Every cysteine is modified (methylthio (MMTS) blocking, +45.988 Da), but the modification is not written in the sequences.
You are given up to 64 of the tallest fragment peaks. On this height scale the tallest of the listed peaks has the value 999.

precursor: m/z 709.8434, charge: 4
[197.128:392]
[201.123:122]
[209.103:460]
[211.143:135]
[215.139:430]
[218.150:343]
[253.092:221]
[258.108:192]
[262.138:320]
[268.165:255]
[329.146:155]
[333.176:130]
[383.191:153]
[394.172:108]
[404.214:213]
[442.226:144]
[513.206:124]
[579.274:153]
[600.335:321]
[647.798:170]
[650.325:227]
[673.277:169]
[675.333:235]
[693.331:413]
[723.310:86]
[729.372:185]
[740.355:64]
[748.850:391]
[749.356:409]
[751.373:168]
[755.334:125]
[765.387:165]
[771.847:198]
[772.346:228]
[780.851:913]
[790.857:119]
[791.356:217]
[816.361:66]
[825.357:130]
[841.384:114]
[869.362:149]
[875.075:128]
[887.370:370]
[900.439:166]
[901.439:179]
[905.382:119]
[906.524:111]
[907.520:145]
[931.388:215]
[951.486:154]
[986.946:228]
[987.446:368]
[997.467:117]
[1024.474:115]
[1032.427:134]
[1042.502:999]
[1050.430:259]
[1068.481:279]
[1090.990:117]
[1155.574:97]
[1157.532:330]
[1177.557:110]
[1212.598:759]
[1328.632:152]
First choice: ITAADALAHPYSAPYHDPTDEPVADAK (probable)
Formula: C126H186N32O43
Intensity explained: 36%
Neutral mass: 2835.344 Da
Annotated peaks: b2-H2O = 197.128 | y2-NH3 = 201.123 | b2 = 215.139 | y2 = 218.150 | int AAD = 258.108 | b3-H2O = 268.165 | int AADA = 329.146 | y3 = 333.176 | int PVAD = 383.191 | y4 = 404.214 | int PYHD = 513.206 | y11^2+ = 579.274 | y6 = 600.335 | y12^2+ = 647.798 | y7 = 729.372 | y18^2+ = 986.946 | y18^2+ isotope = 987.446 | y10 = 1042.502 | y20^2+ = 1090.990 | y11 = 1157.532

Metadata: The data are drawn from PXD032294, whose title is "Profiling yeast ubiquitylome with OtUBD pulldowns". The sample derives from Saccharomyces cerevisiae. Sample conditions: material: whole cell lysate, affinity pulldown eluate; medium: YPD; time: mid-exponential phase. The proteins had been digested by trypsin. MS used: Q Exactive.